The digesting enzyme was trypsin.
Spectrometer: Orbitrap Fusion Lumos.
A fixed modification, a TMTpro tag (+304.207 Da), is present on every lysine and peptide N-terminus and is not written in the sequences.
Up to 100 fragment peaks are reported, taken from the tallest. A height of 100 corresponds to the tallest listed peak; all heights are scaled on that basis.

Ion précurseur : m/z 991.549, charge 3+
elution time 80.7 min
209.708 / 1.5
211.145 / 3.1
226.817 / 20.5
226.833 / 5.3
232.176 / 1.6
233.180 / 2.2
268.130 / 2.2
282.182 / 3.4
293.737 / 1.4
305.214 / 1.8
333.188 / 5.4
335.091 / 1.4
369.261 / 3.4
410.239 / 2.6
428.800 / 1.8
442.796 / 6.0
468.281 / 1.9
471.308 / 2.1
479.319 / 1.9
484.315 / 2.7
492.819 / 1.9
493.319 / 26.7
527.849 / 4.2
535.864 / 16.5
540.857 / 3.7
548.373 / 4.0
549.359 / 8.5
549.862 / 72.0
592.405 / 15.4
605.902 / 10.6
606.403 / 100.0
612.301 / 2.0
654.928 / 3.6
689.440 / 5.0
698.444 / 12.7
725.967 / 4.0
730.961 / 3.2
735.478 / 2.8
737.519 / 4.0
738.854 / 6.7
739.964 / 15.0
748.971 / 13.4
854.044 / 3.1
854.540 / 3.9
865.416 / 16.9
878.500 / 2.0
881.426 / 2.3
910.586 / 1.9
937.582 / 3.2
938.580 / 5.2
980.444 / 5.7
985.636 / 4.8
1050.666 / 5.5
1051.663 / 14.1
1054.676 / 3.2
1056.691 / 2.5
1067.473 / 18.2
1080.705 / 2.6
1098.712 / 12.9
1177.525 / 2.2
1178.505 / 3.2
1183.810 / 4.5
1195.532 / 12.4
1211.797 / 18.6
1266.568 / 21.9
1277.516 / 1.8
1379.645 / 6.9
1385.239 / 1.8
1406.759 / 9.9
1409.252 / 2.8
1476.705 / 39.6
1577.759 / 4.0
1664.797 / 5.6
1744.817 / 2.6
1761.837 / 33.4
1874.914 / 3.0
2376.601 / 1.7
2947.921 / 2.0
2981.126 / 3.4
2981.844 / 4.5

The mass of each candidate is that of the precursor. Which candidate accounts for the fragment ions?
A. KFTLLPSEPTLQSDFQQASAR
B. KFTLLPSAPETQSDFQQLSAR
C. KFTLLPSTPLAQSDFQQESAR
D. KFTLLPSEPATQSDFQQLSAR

Answer C: KFTLLPSTPLAQSDFQQESAR. Matched b and y ions by option: 17 for A, 17 for B, 27 for C and 17 for D.

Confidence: 99%
Ions assigned: b5^2+ 606.403 | b4^2+ 549.862 | y13 1476.705 | y16 1761.837 | b3^2+ 493.319 | y11 1266.568 | b5 1211.797 | y9 1067.473 | y7 865.416 | b8-H2O^2+ 739.964 | b8^2+ 748.971 | b4 1098.712 | b7^2+ 698.444 | y10 1195.532 | y12 1379.645 | y13^2+ 738.854 | b2^2+ 442.796 | y8 980.444 | y15 1664.797 | y3 333.188 | b7-H2O^2+ 689.440 | b3 985.636 | a5 1183.810 | y14 1577.759 | b1 737.519 | b10^2+ isotope 854.540 | b4-H2O^2+ 540.857 | b6^2+ 654.928 | b1^2+ 369.261 | int(PLA) 282.182 | y10-NH3 1178.505 | b10^2+ 854.044 | int(LP) 211.145 | y17 1874.914 | b3-H2O^2+ 484.315 | int(PLAQ) 410.239 | y16-NH3 1744.817 | b4-H2O 1080.705 | y16^2+ 881.426 | y10-H2O 1177.525 | int(PLAQSD) 612.301 | cleaved tag 305.214